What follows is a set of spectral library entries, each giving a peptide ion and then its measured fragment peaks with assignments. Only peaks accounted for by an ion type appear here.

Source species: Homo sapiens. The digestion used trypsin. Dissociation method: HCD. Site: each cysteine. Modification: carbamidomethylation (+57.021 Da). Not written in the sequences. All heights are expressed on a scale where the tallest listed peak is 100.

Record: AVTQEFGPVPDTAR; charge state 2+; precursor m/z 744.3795
mz: 101.0718 | int: 10 | assignment: Q immonium
mz: 120.0813 | int: 17 | assignment: F immonium
mz: 143.1183 | int: 19 | assignment: a2
mz: 171.1130 | int: 27 | assignment: b2
mz: 175.1192 | int: 30 | assignment: y1
mz: 244.1655 | int: 13 | assignment: a3
mz: 272.1592 | int: 8 | assignment: b3
mz: 347.2036 | int: 17 | assignment: y3
mz: 359.1573 | int: 24 | assignment: internal-TQE
mz: 400.2191 | int: 7 | assignment: b4
mz: 529.2609 | int: 19 | assignment: b5
mz: 559.2841 | int: 71 | assignment: y5
mz: 599.7939 | int: 8 | assignment: y11-H2O²⁺
mz: 755.4066 | int: 68 | assignment: y7
mz: 812.4269 | int: 100 | assignment: y8
mz: 1088.5356 | int: 43 | assignment: y10
mz: 1216.5970 | int: 9 | assignment: y11
mz: 1317.6393 | int: 8 | assignment: y12
Confidence: near certain